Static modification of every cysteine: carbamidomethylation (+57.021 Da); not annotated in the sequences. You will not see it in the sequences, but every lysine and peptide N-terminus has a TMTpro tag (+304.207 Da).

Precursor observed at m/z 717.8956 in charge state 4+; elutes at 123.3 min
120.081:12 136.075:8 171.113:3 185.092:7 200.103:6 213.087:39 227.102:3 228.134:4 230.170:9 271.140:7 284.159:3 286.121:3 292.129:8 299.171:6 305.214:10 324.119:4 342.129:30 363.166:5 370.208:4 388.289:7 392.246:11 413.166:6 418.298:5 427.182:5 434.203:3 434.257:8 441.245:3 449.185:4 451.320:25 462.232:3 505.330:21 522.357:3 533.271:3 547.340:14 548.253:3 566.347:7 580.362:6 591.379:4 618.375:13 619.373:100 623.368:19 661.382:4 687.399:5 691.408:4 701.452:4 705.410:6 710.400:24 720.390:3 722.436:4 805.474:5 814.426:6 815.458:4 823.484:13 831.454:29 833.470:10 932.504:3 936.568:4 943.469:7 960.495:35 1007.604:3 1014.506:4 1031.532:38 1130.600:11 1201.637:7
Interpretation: SINPDEAVAYGAAVQAAILSGDK - 99%
Mods: only the fixed ones | Calculated mass: 2867.5526 Da | Error: +0.2 ppm | Explained intensity: 78% | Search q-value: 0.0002 | Protein match: Heat shock cognate 71 kDa protein (Hspa8, P63017) | Position in protein: 362-384 | Taxon: Mus musculus
Marked peaks: imm. Y at 136.075; internal AV at 171.113; internal PD-CO at 185.092; internal QA at 200.103; internal PD at 213.087; internal IN at 228.134; internal QAA at 271.140; internal AYG at 292.129; internal AVQ at 299.171; cleaved tag at 305.214; internal PDE-H2O at 324.119; internal PDE at 342.129; internal AYGA at 363.166; internal AAVQ at 370.208; b1+ at 392.246; internal PDEA at 413.166; y1+ at 451.320; b2+ at 505.330; y2+ at 566.347; a3+ at 591.379; b3+ at 619.373; y3+ at 623.368; y4+ at 710.400; y5-H2O+ at 805.474; b5-NH3+ at 814.426; y5+ at 823.484; b5+ at 831.454; a6+ at 932.504; y6+ at 936.568; b6-NH3+ at 943.469; b6+ at 960.495; y7+ at 1007.604; b7-NH3+ at 1014.506; b7+ at 1031.532; b8+ at 1130.600; b9+ at 1201.637

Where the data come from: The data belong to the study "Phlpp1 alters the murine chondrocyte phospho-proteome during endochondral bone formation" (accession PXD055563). Sample: Mus musculus. Conditions of this sample: material: chondrocytes; extract: total protein (unenriched); fraction: 08. Proteolysis: trypsin. Mass spectrometer used: Orbitrap Fusion Lumos.